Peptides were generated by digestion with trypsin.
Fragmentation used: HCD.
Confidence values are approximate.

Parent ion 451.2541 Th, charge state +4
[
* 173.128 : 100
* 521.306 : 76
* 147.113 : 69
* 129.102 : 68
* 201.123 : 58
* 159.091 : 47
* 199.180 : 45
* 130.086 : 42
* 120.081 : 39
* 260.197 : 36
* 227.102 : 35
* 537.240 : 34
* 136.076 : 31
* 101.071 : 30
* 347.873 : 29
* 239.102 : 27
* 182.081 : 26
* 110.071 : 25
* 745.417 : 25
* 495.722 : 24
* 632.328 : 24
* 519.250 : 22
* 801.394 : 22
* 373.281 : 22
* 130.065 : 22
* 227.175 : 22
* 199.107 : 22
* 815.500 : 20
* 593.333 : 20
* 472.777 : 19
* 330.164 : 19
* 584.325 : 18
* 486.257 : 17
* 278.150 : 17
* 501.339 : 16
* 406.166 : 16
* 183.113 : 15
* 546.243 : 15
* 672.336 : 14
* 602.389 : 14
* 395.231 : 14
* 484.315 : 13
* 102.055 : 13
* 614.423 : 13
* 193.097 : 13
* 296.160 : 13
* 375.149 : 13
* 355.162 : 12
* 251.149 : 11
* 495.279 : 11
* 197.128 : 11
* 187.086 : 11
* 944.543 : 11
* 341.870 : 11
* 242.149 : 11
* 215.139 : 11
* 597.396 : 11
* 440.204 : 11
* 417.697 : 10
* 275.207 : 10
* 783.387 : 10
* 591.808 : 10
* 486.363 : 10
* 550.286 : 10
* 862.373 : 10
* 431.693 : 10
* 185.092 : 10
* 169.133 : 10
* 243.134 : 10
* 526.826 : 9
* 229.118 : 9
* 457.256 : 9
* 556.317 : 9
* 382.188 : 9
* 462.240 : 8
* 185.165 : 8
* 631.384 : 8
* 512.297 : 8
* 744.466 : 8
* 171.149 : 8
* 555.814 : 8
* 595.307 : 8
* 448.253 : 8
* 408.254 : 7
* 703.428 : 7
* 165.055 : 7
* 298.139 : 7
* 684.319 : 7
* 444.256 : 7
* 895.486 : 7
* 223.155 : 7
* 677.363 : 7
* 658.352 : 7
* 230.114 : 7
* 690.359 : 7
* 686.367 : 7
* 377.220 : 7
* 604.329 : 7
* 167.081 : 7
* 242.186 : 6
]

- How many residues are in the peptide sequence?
  It contains 15 residues.

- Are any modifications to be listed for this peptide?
  The answer is no.

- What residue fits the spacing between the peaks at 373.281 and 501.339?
  With a residue mass of 128.059, glutamine (Q) matches the gap of 128.058.

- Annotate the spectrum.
  147.113 y(1), 260.197 y(2), 373.281 y(3), 501.339 y(4), 602.389 y(5), 703.428 y(6), 227.175 b(2), 495.279 b(4), 632.328 b(5), 745.417 b(6), 486.257 b(8)++, 550.286 b(9)++, 129.102 y(1)-H2O, 130.086 y(1)-NH3, 242.186 y(2)-H2O, 484.315 y(4)-NH3, 591.808 b(10)-H2O++, 199.180 a(2), 355.162 int. PEQ, 382.188 int. LMH, 406.166 int. MHH, 519.250 int. LMHH, 101.071 immonium Q, 102.055 immonium E, 110.071 immonium H

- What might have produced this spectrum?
  * ILMHHIPEQTTQLLK 0.99

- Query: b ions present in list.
  b2, b4, b5, b6, b8 and b9.

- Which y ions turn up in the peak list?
  y1, y2, y3, y4, y5 and y6.

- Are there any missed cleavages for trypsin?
  No, none.

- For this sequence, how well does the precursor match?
  The calculated m/z comes out at 451.2553, for an error of -2.6 ppm.